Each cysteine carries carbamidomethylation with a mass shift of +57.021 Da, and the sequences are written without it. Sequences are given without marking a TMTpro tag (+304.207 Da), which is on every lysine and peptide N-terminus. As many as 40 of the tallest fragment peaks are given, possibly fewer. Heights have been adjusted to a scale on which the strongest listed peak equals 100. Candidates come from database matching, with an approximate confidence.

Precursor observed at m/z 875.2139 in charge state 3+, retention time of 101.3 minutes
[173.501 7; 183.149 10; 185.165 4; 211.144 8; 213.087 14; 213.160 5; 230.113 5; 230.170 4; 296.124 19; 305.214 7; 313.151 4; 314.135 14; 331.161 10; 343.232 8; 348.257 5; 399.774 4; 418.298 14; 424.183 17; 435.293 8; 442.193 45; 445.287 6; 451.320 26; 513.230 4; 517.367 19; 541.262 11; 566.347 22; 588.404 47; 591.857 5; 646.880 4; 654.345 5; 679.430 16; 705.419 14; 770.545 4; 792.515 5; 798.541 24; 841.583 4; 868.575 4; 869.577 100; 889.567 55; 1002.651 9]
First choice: LVAPLAPDTQVLVIPLLDK (secure)
Mods: only the fixed ones
Error: -0.9 ppm
Bonds covered: 11 of 18
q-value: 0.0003
Protein match: cGMP-dependent 3',5'-cyclic phosphodiesterase (Pde2a, Q01062)
Protein positions: 126-144
Precursor neutral mass: 2622.620 Da
Residues whose order the peaks leave open: P4-L5, P7-V13
Fragment matches:
183.149	internal PL-CO
185.165	internal VL-CO
211.144	internal PL
213.087	internal PD
213.160	internal VL
230.113	internal TQ
296.124	internal PDT-H2O
305.214	tag ion
314.135	internal PDT
418.298	b1
442.193	internal PDTQ
445.287	y5++
451.320	y1
517.367	b2
541.262	internal PDTQV
566.347	y2
588.404	b3
654.345	internal PDTQVL
679.430	y3
770.545	a5
792.515	y4
798.541	b5
841.583	a6
869.577	b6
889.567	y5
1002.651	y6

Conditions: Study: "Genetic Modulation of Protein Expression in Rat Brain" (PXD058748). Organism of origin: Rattus norvegicus. Conditions of this sample: material: whole brain. The protein sample was treated with trypsin for digestion. The fragmentation method was HCD, and the measurements were made on Orbitrap Fusion.